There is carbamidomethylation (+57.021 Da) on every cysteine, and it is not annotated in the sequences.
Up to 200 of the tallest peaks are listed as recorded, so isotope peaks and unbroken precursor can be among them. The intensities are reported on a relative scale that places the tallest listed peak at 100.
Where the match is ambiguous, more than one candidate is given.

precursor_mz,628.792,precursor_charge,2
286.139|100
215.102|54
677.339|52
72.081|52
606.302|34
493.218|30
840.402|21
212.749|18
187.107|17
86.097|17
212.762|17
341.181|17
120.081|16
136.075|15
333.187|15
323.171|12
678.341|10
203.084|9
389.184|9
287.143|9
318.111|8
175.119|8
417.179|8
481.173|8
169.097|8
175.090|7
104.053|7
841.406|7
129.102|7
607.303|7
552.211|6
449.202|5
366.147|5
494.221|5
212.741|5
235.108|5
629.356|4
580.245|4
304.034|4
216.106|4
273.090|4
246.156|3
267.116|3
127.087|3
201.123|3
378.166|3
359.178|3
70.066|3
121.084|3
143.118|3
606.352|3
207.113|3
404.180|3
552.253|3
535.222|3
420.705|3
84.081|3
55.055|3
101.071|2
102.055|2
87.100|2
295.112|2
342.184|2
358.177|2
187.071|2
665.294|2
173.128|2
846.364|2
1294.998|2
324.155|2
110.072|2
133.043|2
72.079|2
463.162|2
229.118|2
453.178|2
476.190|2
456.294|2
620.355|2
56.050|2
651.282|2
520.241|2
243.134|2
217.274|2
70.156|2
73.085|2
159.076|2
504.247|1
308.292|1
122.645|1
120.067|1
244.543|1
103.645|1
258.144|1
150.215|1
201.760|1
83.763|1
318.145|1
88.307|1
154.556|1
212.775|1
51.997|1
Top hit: VDAMYALCSAR [0.99]
PTMs: only the fixed ones; Formula: C52H85N15O17S2; Share of listed intensity explained: 72%; Neutral mass: 1255.569 Da; Residues whose order the peaks leave open: V1-D2
Annotated peaks:
imm. V	72.081
imm. V iso1	73.085
imm. L/I	86.097
imm. L/I iso1	87.100
imm. M	104.053
imm. C(cam)	133.043
imm. Y	136.075
internal-SA	159.076
internal-AM-CO	175.090
y1	175.119
internal-DA	187.071
a2	187.107
internal-AM	203.084
internal-YA-CO	207.113
b2	215.102
b2 iso1	216.106
internal-YA	235.108
y2	246.156
a3	258.144
internal-MY-CO	267.116
b3	286.139
b3 iso1	287.143
internal-MY	295.112
internal-DAM	318.111
y3	333.187
internal-AMY	366.147
a4	389.184
b4	417.179
y7^2+	420.705
y4-NH3	476.190
internal-DAMY	481.173
y4	493.218
y4 iso1	494.221
b5	580.245
y5	606.302
y5 iso1	607.303
b6	651.282
y6	677.339
y6 iso1	678.341
y7	840.402
y7 iso1	841.406

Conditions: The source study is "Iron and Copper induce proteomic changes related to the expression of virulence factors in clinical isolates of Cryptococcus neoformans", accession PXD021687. The sample material stems from Cryptococcus neoformans VNI. The study asks how combined iron and copper exposure changes the cytoplasmic proteome of two clinical isolates of Cryptococcus neoformans var. grubii VNI with high and low pathogenicity. Each isolate was grown in minimal medium with or without 50 µM iron plus 500 µM copper, in four biological replicates, and the conditions were compared by label-free quantitative proteomics. The sample: strain: clinical isolate 2807 (VNI); material: cytoplasmic protein extract of yeast cells; medium: minimal medium. The proteins underwent trypsin digestion. Spectra were acquired on Q Exactive HF.